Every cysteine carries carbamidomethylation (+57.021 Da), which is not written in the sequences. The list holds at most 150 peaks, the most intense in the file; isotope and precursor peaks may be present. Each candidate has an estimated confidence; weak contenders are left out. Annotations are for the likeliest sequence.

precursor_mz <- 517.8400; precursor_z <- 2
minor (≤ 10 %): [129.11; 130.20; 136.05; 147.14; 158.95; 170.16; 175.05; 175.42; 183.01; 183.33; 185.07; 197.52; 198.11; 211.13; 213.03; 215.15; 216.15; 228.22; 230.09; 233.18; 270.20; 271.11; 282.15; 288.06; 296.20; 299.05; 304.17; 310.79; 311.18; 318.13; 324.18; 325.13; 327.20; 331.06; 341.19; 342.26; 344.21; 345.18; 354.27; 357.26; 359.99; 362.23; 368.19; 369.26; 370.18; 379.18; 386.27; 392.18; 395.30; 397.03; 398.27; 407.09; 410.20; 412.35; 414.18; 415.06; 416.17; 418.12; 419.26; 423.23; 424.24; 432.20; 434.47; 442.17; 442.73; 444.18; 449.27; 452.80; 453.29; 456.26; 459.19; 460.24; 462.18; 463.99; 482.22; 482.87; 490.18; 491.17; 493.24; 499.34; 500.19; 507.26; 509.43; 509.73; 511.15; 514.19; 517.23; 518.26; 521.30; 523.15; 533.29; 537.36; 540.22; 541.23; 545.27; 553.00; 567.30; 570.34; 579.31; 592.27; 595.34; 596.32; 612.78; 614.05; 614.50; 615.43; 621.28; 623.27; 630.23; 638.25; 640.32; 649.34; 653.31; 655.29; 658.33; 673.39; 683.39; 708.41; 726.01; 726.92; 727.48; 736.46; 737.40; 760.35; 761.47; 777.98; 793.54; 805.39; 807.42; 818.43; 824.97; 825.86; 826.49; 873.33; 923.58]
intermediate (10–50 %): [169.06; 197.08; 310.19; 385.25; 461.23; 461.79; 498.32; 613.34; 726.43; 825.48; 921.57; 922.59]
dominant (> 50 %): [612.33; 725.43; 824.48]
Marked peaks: 725.43 y6; 824.48 y7; 612.33 y5; 921.57 y8; 461.23 y8 2+; 922.59 y8 iso1; 310.19 b3; 385.25 y3; 498.32 y4; 175.05 y1; 183.01 a2; 368.19 y3-NH3; 537.36 b5; 211.13 b2; 708.41 y6-NH3; 595.34 y5-NH3; 386.27 y3 iso1; 282.15 a3; 499.34 y4 iso1; 369.26 y3-NH3 iso1; 596.32 y5-NH3 iso1
Match: IPVINLPLR (very strong, 99%)
Modifications: none
Chemical formula: C49H87N13O11
Share of listed intensity explained: 48%
Bonds covered: 7 of 8
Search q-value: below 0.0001
Protein's organism: Trichodesmium erythraeum
Neutral mass: 1033.665 Da
Stretches of unproven order: P7-L8

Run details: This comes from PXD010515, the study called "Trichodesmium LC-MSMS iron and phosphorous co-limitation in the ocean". The sample originates from Trichodesmium erythraeum IMS101. Conditions of this sample: strain: IMS101. Peptides were produced with trypsin as the protease. The spectra were recorded on Orbitrap Fusion. Fragments were measured at unit resolution, so match them within 0.5 m/z.